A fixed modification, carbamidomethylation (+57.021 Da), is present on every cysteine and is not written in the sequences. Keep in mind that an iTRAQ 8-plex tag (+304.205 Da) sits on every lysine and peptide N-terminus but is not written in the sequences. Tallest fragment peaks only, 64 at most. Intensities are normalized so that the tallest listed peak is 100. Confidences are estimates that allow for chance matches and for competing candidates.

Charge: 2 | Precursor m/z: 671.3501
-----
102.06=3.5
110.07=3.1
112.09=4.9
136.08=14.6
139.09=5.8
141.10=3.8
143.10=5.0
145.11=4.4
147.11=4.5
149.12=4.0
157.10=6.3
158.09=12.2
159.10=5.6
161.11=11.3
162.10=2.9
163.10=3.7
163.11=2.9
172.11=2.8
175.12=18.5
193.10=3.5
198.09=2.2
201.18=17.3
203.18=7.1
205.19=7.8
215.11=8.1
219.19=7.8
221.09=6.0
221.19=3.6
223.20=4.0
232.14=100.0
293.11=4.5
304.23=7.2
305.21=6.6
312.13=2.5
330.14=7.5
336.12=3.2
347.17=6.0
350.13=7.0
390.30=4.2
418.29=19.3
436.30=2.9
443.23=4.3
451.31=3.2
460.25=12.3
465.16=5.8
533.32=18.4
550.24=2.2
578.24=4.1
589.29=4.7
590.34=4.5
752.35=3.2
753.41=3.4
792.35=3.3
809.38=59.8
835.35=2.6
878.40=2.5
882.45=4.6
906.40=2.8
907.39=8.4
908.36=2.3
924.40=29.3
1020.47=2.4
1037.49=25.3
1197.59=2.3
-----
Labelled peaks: y1 +R at 175.12, y2 +G at 232.14, y3 +D at 347.17, y4 +L at 460.25, y5 +E at 589.29, y6 +Y at 752.35, y7 +G at 809.38, y8 +N[+0.9840] at 924.40, b1 +L at 418.29, b2 +N[+0.9840] at 533.32, b3 +G at 590.34, b4 +Y at 753.41, b5 +E at 882.45, y1-NH3 at 158.09, y2-NH3 at 215.11, y3-NH3 at 330.14, y4-NH3 at 443.23, y7-NH3 at 792.35, y8-H2O at 906.40, y8-NH3 at 907.39, a1 at 390.30, internal-GY-CO at 193.10, internal-GY at 221.09, internal-YE at 293.11, internal-N[+0.9840]GY at 336.12, internal-GYE at 350.13, internal-N[+0.9840]GYE at 465.16, immonium E at 102.06, immonium R-NH3 at 112.09, immonium Y at 136.08
Putative peptide: LN[+0.9840]GYELDGR
Certainty: 99%
Modified residues: deamidation on N2 | Chemical formula: C51[13C]7H92N15[15N]O20 | Theoretical neutral mass: 1340.6879 Da | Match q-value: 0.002 | Taxon: Phaeodactylum tricornutum | Neutral mass: 1340.686 Da

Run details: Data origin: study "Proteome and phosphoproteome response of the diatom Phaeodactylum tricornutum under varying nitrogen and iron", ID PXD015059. The specimen is from Phaeodactylum tricornutum. Recorded for this sample: material: cells. The protease here was trypsin. What were the spectra measured on? LTQ Orbitrap Velos.